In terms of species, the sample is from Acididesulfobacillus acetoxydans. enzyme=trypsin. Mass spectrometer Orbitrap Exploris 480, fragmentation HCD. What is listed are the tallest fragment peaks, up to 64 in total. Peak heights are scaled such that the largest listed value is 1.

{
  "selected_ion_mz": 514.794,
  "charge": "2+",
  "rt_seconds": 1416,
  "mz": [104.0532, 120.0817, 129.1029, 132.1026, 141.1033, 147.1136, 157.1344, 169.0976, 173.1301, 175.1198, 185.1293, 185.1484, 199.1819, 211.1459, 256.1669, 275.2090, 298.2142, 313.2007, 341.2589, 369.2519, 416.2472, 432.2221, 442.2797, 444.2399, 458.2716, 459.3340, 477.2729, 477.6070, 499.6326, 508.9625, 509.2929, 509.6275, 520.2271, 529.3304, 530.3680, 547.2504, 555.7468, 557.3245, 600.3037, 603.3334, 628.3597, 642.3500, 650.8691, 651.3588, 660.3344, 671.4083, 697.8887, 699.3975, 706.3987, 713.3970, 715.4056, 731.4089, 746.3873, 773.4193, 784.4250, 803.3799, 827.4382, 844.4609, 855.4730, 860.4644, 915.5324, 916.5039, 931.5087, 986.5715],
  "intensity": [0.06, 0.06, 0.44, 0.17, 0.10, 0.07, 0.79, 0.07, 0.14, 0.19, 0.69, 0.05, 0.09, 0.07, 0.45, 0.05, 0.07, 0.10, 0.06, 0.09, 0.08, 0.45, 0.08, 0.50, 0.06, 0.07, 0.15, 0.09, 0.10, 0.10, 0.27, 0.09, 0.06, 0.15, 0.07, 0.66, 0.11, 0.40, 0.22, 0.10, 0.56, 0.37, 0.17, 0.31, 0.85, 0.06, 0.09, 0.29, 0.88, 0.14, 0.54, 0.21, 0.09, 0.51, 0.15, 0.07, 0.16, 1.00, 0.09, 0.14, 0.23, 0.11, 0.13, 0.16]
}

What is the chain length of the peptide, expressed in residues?
Peptide length = 10 residues.

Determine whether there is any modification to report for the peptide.
None.

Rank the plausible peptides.
ALALLDGAER (firm)

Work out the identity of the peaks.
y8 844.4609, y6 660.3344, a2 157.1344, b2 185.1293, y5 547.2504, y7 773.4193, b3 256.1669, y4 432.2221, y1 175.1198, b4 369.2519, int LAL 298.2142, a4 341.2589
Probably co-isolated: RVGMIAAIERGEKI [z=3] - y1 132.1026, b3 313.2007, b4 444.2399, b5 557.3245, b6 628.3597, b7 699.3975, y6 731.4089, y8 915.5324, y9 986.5715